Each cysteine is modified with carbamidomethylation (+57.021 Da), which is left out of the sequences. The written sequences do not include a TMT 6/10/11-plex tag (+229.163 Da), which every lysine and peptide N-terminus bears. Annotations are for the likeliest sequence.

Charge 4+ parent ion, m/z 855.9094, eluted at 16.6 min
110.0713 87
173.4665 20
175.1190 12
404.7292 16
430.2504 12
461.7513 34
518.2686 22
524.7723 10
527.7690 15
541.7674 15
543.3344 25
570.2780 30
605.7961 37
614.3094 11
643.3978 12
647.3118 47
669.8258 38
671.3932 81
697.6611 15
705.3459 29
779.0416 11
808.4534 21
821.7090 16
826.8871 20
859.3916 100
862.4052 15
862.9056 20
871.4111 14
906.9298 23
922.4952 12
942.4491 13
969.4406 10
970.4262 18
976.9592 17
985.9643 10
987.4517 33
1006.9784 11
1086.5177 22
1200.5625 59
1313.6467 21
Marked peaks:
mz,ion
175.1190,y1
518.2686,y5
647.3118,y6
859.3916,y8
987.4517,y9
1086.5177,y10
1200.5625,y11
1313.6467,y12
430.2504,b2
543.3344,b3
671.3932,b4
808.4534,b5
404.7292,b5++
922.4952,b6
461.7513,b6++
541.7674,b7++
570.2780,b8++
605.7961,b9++
669.8258,b10++
705.3459,b11++
871.4111,b15++
906.9298,b16++
942.4491,b17++
985.9643,b18++
779.0416,b21+++
969.4406,y9-H2O
970.4262,y9-NH3
826.8871,b14-H2O++
862.4052,b15-H2O++
862.9056,b15-NH3++
976.9592,b18-H2O++
643.3978,a4
110.0713,immonium H
Suggested sequence: EALQHNCGAQASSSAAASHINVQPDEGATNR (prob. 99%)
Modifications: only the fixed ones
Theoretical neutral mass: 3419.6075 Da
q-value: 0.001
Measured neutral mass: 3419.608 Da

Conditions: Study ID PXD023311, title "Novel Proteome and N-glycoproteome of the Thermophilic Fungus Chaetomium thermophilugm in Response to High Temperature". Sample species: Thermochaetoides thermophila. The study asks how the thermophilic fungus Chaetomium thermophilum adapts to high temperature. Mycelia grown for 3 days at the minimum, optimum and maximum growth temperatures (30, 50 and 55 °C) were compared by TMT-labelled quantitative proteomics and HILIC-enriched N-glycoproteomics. Sample details: strain: CGMCC 3.17990; material: mycelium; medium: CCM medium; time: 3 days growth; temperature: 30, 50 and 55 °C mixed in one TMT set; fraction: 4. The enzyme used for digestion was trypsin. Instrument = Q Exactive Plus; fragmentation = HCD.